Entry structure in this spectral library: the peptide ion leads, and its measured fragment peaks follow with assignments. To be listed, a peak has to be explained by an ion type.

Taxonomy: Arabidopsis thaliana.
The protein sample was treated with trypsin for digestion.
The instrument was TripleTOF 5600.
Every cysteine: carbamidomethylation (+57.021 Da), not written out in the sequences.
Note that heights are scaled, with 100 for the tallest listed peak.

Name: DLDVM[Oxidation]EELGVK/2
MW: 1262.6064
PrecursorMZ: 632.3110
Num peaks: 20
147.113 8 y1
201.123 56 a2
229.117 36 b2
303.207 24 y3
326.133 10 b3-H2O
344.147 41 b3
406.126 9 int M[Oxidation]EE
411.207 8 y7 2+
416.287 21 y4
443.214 8 b4
545.329 8 y5
674.372 31 y6
757.409 18 y7-CH4SO
821.402 100 y7
856.479 16 y8-CH4SO
920.473 37 y8
961.422 6 b8
1035.504 75 y9
1099.501 3 b10-H2O
1117.502 11 b10
Reliability: 0.99

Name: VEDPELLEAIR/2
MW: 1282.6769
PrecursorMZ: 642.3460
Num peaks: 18
201.122 3 a2
227.102 9 int PE
229.117 17 b2
342.133 7 int EDP
344.147 13 b3
359.238 11 y3
470.784 15 y8 2+
488.284 18 y4
601.363 23 y5
683.323 7 b6
714.458 34 y6
825.468 3 y7-H2O
843.503 19 y7
940.552 100 y8
1055.564 35 y9
1109.551 3 b10
1166.606 3 y10-H2O
1184.619 7 y10
Reliability: 0.99

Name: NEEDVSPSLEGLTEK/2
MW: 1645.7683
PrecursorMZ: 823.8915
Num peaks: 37
187.106 1 int VS
216.098 7 a2
226.083 5 b2-H2O
227.066 4 b2-NH3
244.095 14 b2
300.156 2 int LEG
356.112 5 b3-NH3
373.133 15 b3
377.200 7 y3
470.145 3 b4-H2O
471.134 3 b4-NH3
488.166 18 b4
547.310 12 y5
569.221 5 b5-H2O
570.208 6 b5-NH3
587.236 25 b5
597.326 3 int PSLEGL
656.252 3 b6-H2O
657.242 3 b6-NH3
674.265 13 b6
676.355 7 y6
814.891 5 prec-H2O 2+
858.357 2 b8
876.469 3 y8
955.518 5 y9-H2O
971.437 3 b9
973.519 100 y9
1042.558 2 y10-H2O
1060.550 89 y10
1100.479 1 b10
1159.644 13 y11
1257.641 1 y12-NH3
1270.567 2 b12
1274.646 20 y12
1385.689 5 y13-H2O
1386.668 2 y13-NH3
1403.693 23 y13
Reliability: 0.99

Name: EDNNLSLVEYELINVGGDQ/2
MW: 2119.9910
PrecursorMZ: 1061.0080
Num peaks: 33
262.101 11 y2
319.121 8 y3
341.115 6 b3-H2O
358.139 6 y4-H2O
376.147 48 y4
457.209 7 y5-H2O
475.218 21 y5
568.237 6 b5-H2O
569.224 11 b5-NH3
586.245 18 b5
589.255 100 y6
656.258 6 b6-NH3
673.277 6 b6
702.348 39 y7
786.369 20 b7
815.422 28 y8
868.401 23 b8-NH3
885.430 48 b8
944.469 38 y9
1014.473 32 b9
1107.525 46 y10
1160.507 7 b10-NH3
1177.516 28 b10
1218.565 8 y11-H2O
1236.580 78 y11
1306.591 29 b11
1335.639 17 y12
1419.665 17 b12
1448.704 8 y13
1532.749 66 b13
1535.743 24 y14
1646.784 11 b14
1745.883 40 b15
Reliability: 0.99

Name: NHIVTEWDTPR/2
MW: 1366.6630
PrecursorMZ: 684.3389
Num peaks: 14
235.080 43 b2-NH3
252.108 53 b2
255.145 13 y2-NH3
272.177 13 y2
365.193 39 b3
373.224 31 y3
464.263 17 b4
488.240 8 y4
674.328 17 y5
675.335 26 prec-H2O 2+
803.364 22 y6
1003.474 100 y8
1096.495 8 b9
1116.557 45 y9
Reliability: 0.99